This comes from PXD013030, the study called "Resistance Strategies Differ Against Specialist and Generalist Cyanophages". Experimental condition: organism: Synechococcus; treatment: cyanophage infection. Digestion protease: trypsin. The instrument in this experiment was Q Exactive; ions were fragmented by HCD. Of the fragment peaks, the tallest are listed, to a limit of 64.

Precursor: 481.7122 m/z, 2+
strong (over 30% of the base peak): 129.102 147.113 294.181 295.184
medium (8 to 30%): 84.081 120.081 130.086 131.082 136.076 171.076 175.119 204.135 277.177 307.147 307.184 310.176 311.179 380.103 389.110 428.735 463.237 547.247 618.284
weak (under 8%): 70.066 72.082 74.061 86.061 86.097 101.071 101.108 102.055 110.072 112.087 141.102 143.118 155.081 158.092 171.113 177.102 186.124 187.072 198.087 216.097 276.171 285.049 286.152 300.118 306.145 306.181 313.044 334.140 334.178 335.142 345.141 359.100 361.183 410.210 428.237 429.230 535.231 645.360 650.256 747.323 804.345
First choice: (cam)-TGEAGEEGR (0.35); else another sequence or form (0.65)
Precursor neutral mass: 961.410 Da
Assignments:
- 618.284: y6
- 547.247: y5
- 175.119: y1
- 131.082: a1
- 216.097: b2
- 804.345: y8
- 747.323: y7
- 361.183: y3
- 102.055: imm(E)
- 74.061: imm(T)
- 158.092: y1-NH3
- 112.087: imm(R-NH3)
- 345.141: b3
- 198.087: b2-H2O